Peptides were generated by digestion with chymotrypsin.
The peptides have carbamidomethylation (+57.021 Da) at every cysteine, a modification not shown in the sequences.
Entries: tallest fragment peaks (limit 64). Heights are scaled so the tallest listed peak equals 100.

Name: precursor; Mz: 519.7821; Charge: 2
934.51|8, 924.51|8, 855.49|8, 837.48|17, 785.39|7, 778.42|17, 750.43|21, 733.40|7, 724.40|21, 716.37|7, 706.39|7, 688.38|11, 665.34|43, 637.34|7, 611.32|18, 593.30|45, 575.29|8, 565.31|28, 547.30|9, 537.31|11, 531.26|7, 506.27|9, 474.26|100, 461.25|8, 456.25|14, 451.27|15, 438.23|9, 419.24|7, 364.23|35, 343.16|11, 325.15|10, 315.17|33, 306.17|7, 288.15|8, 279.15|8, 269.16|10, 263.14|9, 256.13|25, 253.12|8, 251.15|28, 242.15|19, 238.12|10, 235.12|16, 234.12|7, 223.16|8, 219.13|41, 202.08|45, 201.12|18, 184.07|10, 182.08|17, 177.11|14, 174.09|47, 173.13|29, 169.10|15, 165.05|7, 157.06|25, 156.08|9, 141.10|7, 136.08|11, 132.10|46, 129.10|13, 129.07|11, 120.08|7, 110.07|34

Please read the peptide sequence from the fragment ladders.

The uncharged mass of the precursor at m/z 519.7821 (2+) is 1037.550 Da.

y ions in order from the C-terminus, measured from water plus a proton (19.018):
y1 132.10: +113.08 = L/I
y2 219.13: +87.03 = S
y3 306.17: +87.04 = S
y5 474.26: +168.09 = a gap consistent with A + P
y6 611.32: +137.06 = H
y7 724.40: +113.08 = L/I
y8 837.48: +113.08 = L/I
y9 924.51: +87.03 = S
Going from the last y ion to the whole peptide (MH+): 114.05 = N

b ions in order from the N-terminus, measured from a proton (1.007):
b2 202.08: +201.07 = a gap consistent with N + S
b3 315.17: +113.09 = L/I
b5 565.31: +250.14 = a gap consistent with H + L/I
b7 733.40: +168.09 = a gap consistent with A + P
Between the last b ion and the whole peptide (MH+ - H2O): 287.15 = a gap consistent with M + R, or T + W

Partial sequence: NSLLH[gap 168.09]SSL. L is written for L/I.

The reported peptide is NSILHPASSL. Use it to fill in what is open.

168.09: PA, 168.090 by calculation
The whole peptide comes to 1037.551 Da, against 1037.550 measured.

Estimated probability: 0.99
Ion assignments: 110.07 -> immonium H, 132.10 -> y1, 141.10 -> int. PA-28, 169.10 -> int. PA, 174.09 -> a2, 184.07 -> b2-18, 201.12 -> y2-18, 202.08 -> b2, 219.13 -> y2, 223.16 -> int. LH-28, 235.12 -> int. HP, 238.12 -> int. PAS-18, 251.15 -> int. LH, 256.13 -> int. PAS, 306.17 -> y3, 315.17 -> b3, 343.16 -> int. PASS, 364.23 -> int. ILH, 419.24 -> y8^2, 451.27 -> int. SILH, 456.25 -> y5-18, 474.26 -> y5, 537.31 -> a5, 547.30 -> b5-18, 565.31 -> b5, 593.30 -> y6-18, 611.32 -> y6, 706.39 -> y7-18, 716.37 -> b7-17, 724.40 -> y7, 733.40 -> b7, 837.48 -> y8, 924.51 -> y9